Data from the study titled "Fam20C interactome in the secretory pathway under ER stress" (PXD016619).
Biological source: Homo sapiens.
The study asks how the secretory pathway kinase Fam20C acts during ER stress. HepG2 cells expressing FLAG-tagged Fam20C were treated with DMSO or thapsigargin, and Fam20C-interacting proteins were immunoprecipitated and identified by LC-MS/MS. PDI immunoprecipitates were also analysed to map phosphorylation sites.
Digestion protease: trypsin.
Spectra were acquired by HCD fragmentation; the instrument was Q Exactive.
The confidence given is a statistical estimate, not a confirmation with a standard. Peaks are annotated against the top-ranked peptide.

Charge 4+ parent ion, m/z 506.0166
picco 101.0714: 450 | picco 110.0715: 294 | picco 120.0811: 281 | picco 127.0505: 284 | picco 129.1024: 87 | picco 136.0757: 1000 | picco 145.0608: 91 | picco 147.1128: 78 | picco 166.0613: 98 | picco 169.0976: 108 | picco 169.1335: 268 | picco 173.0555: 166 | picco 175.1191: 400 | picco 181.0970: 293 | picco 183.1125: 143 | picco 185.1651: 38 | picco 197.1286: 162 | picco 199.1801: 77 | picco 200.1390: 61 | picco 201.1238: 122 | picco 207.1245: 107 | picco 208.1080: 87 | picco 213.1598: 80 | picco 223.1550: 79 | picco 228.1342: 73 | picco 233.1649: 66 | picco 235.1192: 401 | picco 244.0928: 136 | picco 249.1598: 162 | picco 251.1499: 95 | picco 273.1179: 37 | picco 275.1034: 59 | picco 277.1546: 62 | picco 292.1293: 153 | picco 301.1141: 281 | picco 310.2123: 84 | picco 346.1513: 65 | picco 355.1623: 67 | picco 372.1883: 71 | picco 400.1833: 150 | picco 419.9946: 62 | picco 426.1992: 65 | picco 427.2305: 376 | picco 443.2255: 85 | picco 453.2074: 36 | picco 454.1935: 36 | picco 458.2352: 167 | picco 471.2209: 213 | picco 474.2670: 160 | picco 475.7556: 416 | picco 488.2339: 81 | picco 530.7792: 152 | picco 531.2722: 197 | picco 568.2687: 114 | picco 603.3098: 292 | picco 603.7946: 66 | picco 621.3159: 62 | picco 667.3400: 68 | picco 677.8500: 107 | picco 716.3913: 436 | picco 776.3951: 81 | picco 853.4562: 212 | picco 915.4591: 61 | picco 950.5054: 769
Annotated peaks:
ion	m/z
y1	175.1191
y4	474.2670
y5	603.3098
y6	716.3913
y7	853.4562
y7++	427.2305
y8	950.5054
y8++	475.7556
y10++	621.3159
b2	173.0555
b3	301.1141
b4	400.1833
b5	471.2209
b6	568.2687
b7	667.3400
y9-H2O++	530.7792
y9-NH3++	531.2722
b5-H2O	453.2074
b5-NH3	454.1935
b17-NH3++	915.4591
a2	145.0608
a3	273.1179
a4	372.1883
a5	443.2255
internal AP	169.0976
internal PV-CO	169.1335
internal VL-CO	185.1651
internal PV	197.1286
internal QV-CO	200.1390
internal PH-CO	207.1245
internal VL	213.1598
internal HL-CO	223.1550
internal QV	228.1342
internal PH	235.1192
internal DQ	244.0928
internal LY-CO	249.1598
internal HL	251.1499
internal LY	277.1546
internal YQ	292.1293
internal PVL	310.2123
imm(Q)	101.0714
imm(H)	110.0715
imm(Y)	136.0757
Top hit: GDQVAPVLYQPHLEALDR
Estimated confidence: 0.99
Not ruled out: none
PTMs: none; Chemical formula: C90H141N25O28; Monoisotopic mass: 2020.0378 Da; Precursor error: -0.2 ppm; Share of listed intensity explained: 78%; Cleavages seen: 13 of 17; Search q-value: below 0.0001; Protein's organism: Homo sapiens; Neutral mass: 2020.037 Da; Order taken from the database: G1-D2, Y9-Q10, A15-D17